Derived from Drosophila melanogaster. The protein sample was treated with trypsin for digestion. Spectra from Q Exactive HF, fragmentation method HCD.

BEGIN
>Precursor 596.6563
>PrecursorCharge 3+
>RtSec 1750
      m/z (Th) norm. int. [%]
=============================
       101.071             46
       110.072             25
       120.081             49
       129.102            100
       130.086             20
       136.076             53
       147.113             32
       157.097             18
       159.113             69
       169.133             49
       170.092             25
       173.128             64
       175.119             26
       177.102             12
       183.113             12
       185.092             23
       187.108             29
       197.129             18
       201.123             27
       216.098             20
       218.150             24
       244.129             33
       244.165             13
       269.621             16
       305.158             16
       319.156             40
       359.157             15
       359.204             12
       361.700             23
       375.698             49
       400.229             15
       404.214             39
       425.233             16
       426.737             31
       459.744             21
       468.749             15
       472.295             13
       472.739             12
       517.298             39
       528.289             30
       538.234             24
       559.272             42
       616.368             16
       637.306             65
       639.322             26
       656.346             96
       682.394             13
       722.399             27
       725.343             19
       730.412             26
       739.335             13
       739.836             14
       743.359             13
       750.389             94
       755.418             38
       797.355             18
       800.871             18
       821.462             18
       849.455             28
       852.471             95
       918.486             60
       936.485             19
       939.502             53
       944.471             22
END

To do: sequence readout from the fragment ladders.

Precursor record: m/z 596.6563 | charge 3+ | neutral mass 1786.947 Da.

Series: y; read from: C-terminus; start: water plus a proton (19.018):
y2 244.129: +225.111 = possibly P + Q
y3 400.229: +156.100 = R
y4 528.289: +128.060 = Q
y5 656.346: +128.057 = Q
y6 755.418: +99.072 = V
y7 852.471: +97.053 = P
y8 939.502: +87.031 = S
Gap between the last y ion and the whole peptide (MH+): 848.45 = an unresolved gap

b ions read from the N-terminal end; the starting point is a proton (1.007):
b(n) 538.234: +537.227 = an unresolved gap
b(n) 637.306: +99.072 = V
b(n) 750.389: +113.083 = L/I
b(n) 849.455: +99.066 = V
b(n) 936.485: +87.030 = S

Combined: (537.227 Da)VLVSPVQQR(225.111 Da). These steps give only the mass of each gap. L = Leu or Ile.

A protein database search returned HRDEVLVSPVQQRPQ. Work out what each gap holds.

The gap of 537.227 is HRDE, calculated 537.230.
The gap of 225.111 is PQ, calculated 225.111.
Total: 1786.944 Da calculated, 1786.947 Da from the precursor.

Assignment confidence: 99%
Fragment matches: 101.071: Imm-Q, 110.072: Imm-H, 157.097: internal SP-CO, 159.113: internal VS-CO, 169.133: internal PV-CO, 185.092: internal SP, 187.108: internal VS, 197.129: internal PV, 244.129: y2, 269.621: b4^2+, 319.156: b5^2+, 375.698: b6^2+, 400.229: y3, 425.233: b7^2+, 426.737: y7^2+, 459.744: b8-H2O^2+, 468.749: b8^2+, 528.289: y4, 538.234: b4, 637.306: b5, 639.322: y5-NH3, 656.346: y5, 722.399: a6, 750.389: b6, 755.418: y6, 821.462: a7, 849.455: b7, 852.471: y7, 918.486: b8-H2O, 936.485: b8, 939.502: y8